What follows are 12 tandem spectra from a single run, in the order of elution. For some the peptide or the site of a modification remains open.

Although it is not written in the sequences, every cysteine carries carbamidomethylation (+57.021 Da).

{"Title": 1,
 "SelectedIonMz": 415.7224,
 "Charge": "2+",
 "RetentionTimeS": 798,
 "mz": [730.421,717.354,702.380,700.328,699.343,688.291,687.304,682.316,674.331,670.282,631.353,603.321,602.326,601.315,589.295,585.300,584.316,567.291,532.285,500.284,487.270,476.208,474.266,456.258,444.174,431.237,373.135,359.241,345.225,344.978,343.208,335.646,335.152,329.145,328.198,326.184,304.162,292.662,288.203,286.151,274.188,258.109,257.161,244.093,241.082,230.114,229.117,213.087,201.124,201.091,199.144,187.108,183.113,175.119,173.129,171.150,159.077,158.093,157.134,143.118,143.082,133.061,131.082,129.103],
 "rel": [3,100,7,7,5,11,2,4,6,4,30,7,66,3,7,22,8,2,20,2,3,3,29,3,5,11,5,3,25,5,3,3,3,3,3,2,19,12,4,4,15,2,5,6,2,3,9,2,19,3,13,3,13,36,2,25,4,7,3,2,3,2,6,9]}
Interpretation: IDQEAVR 98%
Elemental formula: C34H59N11O13; Theoretical neutral mass: 829.4294 Da; Precursor error: +1.0 ppm; Share of listed intensity explained: 60%; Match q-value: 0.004; Precursor neutral mass: 829.430 Da
Fragment annotation: 175.12 y1 | 274.19 y2 | 345.23 y3 | 474.27 y4 | 602.33 y5 | 717.35 y6 | 229.12 b2 | 158.09 y1-NH3 | 257.16 y2-NH3 | 328.20 y3-NH3 | 456.26 y4-H2O | 584.32 y5-H2O | 585.30 y5-NH3 | 292.66 y5-H2O^2+ | 699.34 y6-H2O | 700.33 y6-NH3 | 201.12 a2 | 230.11 int QE-CO | 244.09 int DQ | 258.11 int QE | 329.15 int QEA | 373.14 int DQE | 444.17 int DQEA
Likely also present: VVVTGAAGR/2 at m/z 415.25, with 199.14 b2 | 431.24 y5 | 532.29 y6 | 631.35 y7 | 730.42 y8

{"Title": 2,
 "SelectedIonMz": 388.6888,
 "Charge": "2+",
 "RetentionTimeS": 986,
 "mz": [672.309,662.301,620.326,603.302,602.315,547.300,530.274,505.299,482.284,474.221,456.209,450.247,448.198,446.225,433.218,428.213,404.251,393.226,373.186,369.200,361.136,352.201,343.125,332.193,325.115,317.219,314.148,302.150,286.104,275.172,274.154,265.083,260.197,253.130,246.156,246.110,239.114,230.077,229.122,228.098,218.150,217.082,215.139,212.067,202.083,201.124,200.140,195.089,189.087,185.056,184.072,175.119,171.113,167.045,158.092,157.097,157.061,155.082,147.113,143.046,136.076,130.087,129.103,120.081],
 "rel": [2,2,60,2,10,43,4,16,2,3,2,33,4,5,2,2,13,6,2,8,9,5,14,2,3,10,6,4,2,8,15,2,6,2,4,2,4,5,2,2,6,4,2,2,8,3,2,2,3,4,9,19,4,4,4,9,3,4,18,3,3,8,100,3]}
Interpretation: NDPGFAR 85% / something else 15%
Elemental formula: C33H49N11O11; Theoretical neutral mass: 775.3613 Da; Precursor error: +2.2 ppm; Share of listed intensity explained: 28%; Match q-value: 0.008; Precursor neutral mass: 775.363 Da
Fragment annotation: 175.12 y1 | 246.16 y2 | 393.23 y3 | 450.25 y4 | 547.30 y5 | 274.15 y5^2+ | 230.08 b2 | 158.09 y1-NH3 | 433.22 y4-NH3 | 530.27 y5-NH3 | 212.07 b2-H2O | 202.08 a2 | 302.15 int PGF | 373.19 int PGFA | 120.08 F immonium
Likely also present: GVDTSGLK/2 at m/z 388.71, with 147.11 y1 | 157.10 b2 | 260.20 y2 | 317.22 y3 | 404.25 y4 | 505.30 y5 | 620.33 y6

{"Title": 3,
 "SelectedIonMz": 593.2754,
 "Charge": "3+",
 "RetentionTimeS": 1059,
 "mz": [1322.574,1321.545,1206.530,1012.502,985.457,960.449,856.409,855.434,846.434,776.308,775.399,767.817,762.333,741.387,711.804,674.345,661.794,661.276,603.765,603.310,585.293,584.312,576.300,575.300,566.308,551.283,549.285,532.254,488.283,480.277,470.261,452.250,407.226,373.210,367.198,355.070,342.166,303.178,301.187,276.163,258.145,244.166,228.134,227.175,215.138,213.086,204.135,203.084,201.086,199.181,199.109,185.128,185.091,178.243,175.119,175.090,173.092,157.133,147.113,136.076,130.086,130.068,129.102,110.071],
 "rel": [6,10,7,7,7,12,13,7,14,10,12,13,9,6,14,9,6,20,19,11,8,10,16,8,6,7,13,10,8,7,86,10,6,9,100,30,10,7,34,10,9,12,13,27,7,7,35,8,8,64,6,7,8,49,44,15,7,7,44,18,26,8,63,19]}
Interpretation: LIETDGDETREENEK 90%
Elemental formula: C71H116N20O33; Theoretical neutral mass: 1776.8014 Da; Precursor error: +1.7 ppm; Share of listed intensity explained: 29%; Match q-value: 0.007; Precursor neutral mass: 1776.804 Da
Fragment annotation: 147.11 y1 | 1206.53 y10 | 603.77 y10^2+ | 1321.55 y11 | 661.28 y11^2+ | 711.80 y12^2+ | 227.18 b2 | 129.10 y1-H2O | 130.09 y1-NH3 | 258.15 y2-H2O | 130.07 y2-NH3^2+ | 767.82 y13-NH3^2+ | 199.18 a2

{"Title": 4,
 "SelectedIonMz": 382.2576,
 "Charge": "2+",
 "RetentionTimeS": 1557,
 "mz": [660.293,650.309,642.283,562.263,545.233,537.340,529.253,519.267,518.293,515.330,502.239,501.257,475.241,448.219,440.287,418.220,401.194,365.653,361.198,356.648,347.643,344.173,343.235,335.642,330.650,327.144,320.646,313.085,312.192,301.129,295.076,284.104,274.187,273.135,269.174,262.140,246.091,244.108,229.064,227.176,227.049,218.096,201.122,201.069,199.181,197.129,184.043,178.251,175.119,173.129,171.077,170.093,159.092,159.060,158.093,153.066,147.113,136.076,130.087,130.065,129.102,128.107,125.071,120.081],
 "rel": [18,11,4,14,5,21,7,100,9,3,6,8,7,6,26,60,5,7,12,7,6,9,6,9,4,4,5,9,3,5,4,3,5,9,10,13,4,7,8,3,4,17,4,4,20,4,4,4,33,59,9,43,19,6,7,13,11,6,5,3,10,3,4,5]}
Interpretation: LLPPPVK 50% / something else 50%
Precursor neutral mass: 762.501 Da
Fragment annotation: 147.11 y1 | 343.24 y3 | 440.29 y4 | 537.34 y5 | 269.17 y5^2+ | 227.18 b2 | 129.10 y1-H2O | 130.09 y1-NH3 | 199.18 a2

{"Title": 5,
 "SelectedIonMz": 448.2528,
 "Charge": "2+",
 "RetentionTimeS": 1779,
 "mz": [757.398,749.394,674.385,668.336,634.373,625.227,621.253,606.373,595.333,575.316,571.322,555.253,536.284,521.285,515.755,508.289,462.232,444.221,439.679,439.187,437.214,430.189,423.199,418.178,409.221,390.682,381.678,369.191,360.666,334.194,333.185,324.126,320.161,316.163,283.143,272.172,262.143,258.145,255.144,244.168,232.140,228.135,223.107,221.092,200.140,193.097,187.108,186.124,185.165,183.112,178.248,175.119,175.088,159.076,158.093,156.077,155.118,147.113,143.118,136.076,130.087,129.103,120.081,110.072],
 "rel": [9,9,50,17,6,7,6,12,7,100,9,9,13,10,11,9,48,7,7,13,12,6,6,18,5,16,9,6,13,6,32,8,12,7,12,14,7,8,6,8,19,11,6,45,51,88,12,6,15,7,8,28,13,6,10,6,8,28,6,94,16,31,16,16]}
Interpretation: [Gln->pyro-Glu]-QRVPGIDK 25% / something else 75%
Precursor neutral mass: 894.491 Da
Fragment annotation: 147.11 y1 | 262.14 y2 | 521.29 b5 | 634.37 b6 | 749.39 b7 | 129.10 y1-H2O | 130.09 y1-NH3 | 606.37 a6
Likely also present: GYVLETGR/2 at m/z 447.74, with 175.12 y1 | 221.09 b2 | 232.14 y2 | 320.16 b3 | 462.23 y4 | 575.32 y5 | 674.39 y6

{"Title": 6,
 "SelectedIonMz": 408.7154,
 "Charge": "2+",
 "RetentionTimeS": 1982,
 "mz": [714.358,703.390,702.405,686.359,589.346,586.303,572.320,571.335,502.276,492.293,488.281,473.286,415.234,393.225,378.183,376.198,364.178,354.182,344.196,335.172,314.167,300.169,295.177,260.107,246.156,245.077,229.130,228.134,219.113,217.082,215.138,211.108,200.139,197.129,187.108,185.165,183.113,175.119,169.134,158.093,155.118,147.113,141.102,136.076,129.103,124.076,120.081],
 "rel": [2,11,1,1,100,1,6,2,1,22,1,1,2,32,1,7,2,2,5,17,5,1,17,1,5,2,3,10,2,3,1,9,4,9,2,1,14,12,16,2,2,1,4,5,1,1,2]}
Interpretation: none found
Precursor neutral mass: 815.416 Da

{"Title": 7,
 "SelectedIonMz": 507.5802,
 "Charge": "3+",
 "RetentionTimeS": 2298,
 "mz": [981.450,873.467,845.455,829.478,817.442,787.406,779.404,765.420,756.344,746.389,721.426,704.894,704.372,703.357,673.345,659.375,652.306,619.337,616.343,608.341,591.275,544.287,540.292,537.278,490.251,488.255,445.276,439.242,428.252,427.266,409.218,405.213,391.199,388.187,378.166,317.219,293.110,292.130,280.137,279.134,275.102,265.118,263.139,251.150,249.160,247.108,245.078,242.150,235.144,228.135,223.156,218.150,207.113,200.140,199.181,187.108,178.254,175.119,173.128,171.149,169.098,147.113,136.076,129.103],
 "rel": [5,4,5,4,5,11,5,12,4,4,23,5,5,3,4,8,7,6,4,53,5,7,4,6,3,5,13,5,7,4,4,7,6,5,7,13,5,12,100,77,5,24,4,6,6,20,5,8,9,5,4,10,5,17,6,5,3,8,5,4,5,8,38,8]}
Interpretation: unidentified
Precursor neutral mass: 1519.719 Da

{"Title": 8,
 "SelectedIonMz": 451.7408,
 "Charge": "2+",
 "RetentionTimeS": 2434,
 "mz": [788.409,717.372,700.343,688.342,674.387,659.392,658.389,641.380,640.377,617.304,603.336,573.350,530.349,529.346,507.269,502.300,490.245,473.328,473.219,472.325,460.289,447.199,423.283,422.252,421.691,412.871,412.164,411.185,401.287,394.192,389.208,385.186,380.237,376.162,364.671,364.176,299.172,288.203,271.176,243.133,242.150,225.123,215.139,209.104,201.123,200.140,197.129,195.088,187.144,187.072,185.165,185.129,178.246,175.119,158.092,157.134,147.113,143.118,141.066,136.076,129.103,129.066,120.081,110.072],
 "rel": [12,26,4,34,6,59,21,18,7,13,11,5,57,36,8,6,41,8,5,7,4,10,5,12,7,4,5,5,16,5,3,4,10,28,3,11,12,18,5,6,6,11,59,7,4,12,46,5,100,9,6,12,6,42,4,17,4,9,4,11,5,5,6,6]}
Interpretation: no peptide assigned
Precursor neutral mass: 901.467 Da

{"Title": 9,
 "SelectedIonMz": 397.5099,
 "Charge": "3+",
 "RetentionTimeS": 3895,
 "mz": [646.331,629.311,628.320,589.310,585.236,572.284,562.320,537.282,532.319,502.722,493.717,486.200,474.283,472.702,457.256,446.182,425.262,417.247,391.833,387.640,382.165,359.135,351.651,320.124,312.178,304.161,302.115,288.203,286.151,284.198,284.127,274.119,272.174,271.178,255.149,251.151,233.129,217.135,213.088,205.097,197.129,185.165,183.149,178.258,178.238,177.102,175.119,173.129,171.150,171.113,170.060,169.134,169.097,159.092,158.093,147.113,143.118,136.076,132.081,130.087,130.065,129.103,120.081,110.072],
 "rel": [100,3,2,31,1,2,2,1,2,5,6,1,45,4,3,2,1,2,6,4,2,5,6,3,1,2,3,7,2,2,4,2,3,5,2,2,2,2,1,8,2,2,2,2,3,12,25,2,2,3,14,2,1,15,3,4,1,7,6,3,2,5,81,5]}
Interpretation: unknown
Precursor neutral mass: 1189.508 Da

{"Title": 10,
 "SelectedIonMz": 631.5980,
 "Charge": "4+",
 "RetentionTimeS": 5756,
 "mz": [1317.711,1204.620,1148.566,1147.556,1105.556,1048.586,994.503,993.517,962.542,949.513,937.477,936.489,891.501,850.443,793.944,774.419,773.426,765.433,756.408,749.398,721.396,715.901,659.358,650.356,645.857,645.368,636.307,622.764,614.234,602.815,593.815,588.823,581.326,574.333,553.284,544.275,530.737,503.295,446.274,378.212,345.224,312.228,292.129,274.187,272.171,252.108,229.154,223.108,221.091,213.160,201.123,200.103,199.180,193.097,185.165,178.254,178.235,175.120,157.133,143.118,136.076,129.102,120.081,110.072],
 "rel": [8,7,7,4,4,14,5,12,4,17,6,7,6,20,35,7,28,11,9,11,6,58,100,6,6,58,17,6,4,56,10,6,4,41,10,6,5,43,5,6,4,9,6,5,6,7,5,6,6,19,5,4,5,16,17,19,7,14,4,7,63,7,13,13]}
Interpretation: unassigned
Precursor neutral mass: 2522.363 Da
A peptide near this m/z would explain some peaks: HNLWRPEATVLLVGYQAAGTLGR/4 at m/z 631.35, with 175.12 y1 | 252.11 b2 | 345.22 y3 | 446.27 y4 | 503.30 y5 | 574.33 y6 | 645.37 y7 | 773.43 y8 | 936.49 y9 | 993.52 y10 | 1105.56 b9 | 1204.62 b10 | 1317.71 b11

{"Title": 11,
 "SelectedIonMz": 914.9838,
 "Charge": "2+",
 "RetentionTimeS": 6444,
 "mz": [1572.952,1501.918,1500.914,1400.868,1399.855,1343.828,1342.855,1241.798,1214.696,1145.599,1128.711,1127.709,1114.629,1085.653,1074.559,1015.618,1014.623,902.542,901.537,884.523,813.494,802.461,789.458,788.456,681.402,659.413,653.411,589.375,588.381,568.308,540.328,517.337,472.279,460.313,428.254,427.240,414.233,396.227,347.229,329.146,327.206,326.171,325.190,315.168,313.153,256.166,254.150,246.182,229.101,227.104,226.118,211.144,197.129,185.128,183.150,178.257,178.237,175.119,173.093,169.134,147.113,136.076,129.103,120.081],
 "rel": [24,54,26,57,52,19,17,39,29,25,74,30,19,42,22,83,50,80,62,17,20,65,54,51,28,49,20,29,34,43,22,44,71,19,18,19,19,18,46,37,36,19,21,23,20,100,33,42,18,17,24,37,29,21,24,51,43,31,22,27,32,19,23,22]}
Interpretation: unknown
Precursor neutral mass: 1827.953 Da
A peptide near this m/z would explain some peaks: AAIATGTLLLLEAAGLTVK/2 at m/z 913.56, with 147.11 y1 | 246.18 y2 | 256.17 b3 | 327.21 b4 | 347.23 y3 | 460.31 y4 | 517.34 y5 | 659.41 y7 | 788.46 y8 | 901.54 y9 | 1014.62 y10 | 1127.71 y11

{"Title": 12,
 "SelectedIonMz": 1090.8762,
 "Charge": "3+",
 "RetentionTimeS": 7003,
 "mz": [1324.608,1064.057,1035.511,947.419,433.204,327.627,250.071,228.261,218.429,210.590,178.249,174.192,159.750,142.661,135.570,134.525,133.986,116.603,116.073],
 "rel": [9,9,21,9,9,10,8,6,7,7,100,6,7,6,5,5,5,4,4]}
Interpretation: no reliable match
Precursor neutral mass: 3269.607 Da

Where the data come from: Material from Moorella thermoacetica ATCC 39073 was analysed. Conditions of this sample: strain: ATCC 39073. Protease: trypsin. Run on Orbitrap Fusion Lumos, fragmented with HCD.